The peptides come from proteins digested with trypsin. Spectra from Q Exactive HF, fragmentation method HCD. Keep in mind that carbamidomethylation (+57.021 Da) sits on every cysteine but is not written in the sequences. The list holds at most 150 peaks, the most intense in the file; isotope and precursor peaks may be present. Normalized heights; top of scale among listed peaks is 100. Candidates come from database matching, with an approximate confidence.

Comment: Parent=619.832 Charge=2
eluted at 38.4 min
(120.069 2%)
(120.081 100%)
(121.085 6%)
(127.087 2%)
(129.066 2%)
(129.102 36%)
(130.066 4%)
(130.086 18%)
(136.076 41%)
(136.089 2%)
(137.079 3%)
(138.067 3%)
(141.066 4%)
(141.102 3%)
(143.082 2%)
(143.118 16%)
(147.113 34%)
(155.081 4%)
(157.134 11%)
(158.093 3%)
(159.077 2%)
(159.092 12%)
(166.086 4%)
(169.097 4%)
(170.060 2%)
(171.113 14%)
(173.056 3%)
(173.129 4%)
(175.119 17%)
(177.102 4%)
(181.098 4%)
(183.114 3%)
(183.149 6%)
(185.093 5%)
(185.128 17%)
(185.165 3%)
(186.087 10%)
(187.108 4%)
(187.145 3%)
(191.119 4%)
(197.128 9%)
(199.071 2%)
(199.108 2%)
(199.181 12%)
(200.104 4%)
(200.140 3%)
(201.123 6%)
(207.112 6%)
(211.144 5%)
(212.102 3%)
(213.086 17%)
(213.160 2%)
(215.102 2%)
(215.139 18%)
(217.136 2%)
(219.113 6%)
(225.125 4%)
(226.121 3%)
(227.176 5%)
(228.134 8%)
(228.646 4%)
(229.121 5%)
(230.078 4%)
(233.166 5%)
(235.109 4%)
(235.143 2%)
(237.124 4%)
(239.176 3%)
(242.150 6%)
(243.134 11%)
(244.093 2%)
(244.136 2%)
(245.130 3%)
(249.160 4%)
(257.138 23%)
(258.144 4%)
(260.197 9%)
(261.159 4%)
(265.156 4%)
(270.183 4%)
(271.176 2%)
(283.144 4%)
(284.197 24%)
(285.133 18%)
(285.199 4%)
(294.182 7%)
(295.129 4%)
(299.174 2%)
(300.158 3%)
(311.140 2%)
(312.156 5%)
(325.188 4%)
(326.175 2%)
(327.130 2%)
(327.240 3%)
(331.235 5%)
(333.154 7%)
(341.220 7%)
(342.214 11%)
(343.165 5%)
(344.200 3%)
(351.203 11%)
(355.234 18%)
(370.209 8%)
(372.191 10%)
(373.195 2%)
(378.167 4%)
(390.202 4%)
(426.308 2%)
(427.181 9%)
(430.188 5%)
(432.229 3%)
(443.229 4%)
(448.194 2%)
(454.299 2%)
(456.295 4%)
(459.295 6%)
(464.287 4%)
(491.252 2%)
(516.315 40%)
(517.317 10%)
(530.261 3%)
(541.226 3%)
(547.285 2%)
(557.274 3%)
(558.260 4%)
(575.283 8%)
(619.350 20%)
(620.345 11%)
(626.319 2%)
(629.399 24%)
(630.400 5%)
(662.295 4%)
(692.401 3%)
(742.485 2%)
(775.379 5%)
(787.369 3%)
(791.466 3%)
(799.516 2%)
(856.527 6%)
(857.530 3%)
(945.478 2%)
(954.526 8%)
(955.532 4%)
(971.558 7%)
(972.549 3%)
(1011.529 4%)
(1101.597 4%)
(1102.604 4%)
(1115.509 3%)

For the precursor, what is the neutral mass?
1237.649 Da, the result of (m/z minus 1.00728) times 2.

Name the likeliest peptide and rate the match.
HFYVDLLGFK, 99%

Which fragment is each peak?
147.11 y1 | 294.18 y2 | 351.20 y3 | 464.29 y4 | 692.40 y6 | 791.47 y7 | 954.53 y8 | 1101.60 y9 | 285.13 b2 | 448.19 b3 | 662.30 b5 | 775.38 b6 | 945.48 b8 | 129.10 y1-H2O | 130.09 y1-NH3 | 430.19 b3-H2O | 257.14 a2 | 284.20 internal-LLG | 378.17 internal-YVD | 491.25 internal-YVDL | 120.08 F immonium | 136.08 Y immonium | 121.09 F immonium 13C | 137.08 Y immonium 13C | 258.14 a2 13C | 285.20 internal-LLG 13C | 955.53 y8 13C | 1102.60 y9 13C
Probably co-isolated: ELFANPDVDGGLIGGAALK [z=3] - 243.13 b2 | 260.20 y2 | 331.24 y3 | 390.20 b3 | 459.30 y5 | 516.32 y6 | 575.28 b5 | 629.40 y7 | 742.49 y8 | 856.53 y10 | 971.56 y11